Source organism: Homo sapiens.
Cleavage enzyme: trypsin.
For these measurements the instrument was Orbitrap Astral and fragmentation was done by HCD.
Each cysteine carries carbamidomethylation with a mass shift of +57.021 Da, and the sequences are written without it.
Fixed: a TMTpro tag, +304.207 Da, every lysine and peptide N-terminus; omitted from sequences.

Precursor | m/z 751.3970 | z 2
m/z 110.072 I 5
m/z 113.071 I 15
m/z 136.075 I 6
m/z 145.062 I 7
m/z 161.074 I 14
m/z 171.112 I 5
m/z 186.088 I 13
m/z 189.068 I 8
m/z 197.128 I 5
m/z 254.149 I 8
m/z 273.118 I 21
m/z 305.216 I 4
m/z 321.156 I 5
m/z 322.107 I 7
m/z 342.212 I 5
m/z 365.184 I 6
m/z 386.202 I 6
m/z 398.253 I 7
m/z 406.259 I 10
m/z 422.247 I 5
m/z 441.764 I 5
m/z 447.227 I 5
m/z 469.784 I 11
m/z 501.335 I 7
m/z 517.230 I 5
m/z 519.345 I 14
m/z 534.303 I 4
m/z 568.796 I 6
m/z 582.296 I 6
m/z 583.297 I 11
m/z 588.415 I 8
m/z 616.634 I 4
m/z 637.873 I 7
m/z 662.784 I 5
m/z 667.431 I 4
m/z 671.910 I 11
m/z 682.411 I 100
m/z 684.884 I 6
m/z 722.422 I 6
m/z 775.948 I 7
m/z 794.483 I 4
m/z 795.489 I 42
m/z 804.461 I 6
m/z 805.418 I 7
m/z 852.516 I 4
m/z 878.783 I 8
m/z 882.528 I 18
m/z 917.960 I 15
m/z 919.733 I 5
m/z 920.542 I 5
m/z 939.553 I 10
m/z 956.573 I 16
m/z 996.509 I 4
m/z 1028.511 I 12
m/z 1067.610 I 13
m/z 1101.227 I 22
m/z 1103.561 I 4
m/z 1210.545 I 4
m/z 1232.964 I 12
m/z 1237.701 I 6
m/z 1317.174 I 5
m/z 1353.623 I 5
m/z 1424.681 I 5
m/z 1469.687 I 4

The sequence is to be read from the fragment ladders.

The precursor ion (m/z 751.3970, charge 2+) has a neutral mass of 1500.779 Da.

b series, N-terminal end first, starting from the mass of a proton (1.007):
b1 406.259: +405.252 = T with the terminal +304.21
b2 519.345: +113.086 = L/I
b3 682.411: +163.066 = Y
b4 795.489: +113.078 = L/I
b5 882.528: +87.039 = S
b6 939.553: +57.025 = G
b7 1067.610: +128.057 = Q
b9 1237.701: +170.091 = a gap, perhaps A + V, or G + L/I
From the last b ion to the whole peptide (MH+, less water): 246.08 = a gap, perhaps D + M

Reading, N- to C-terminus: TLYLSGQ[170.091 Da][246.08 Da] (unresolved stretches are given as masses). L stands for leucine or isoleucine, which have the same mass.

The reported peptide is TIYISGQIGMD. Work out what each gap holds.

IG accounts for the 170.091 gap (calc. 170.106).
MD accounts for the 246.08 gap (calc. 246.067).
Total: 1500.782 Da calculated, 1500.779 Da from the precursor.

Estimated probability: 0.99
Interpreted peaks: [(136.075, "immonium Y"), (273.118, "int SGQ"), (305.216, "cleaved tag"), (322.107, "y3"), (386.202, "int ISGQ"), (406.259, "b1"), (501.335, "b2-H2O"), (519.345, "b2"), (682.411, "b3"), (795.489, "b4"), (882.528, "b5"), (939.553, "b6"), (1067.610, "b7"), (1237.701, "b9")]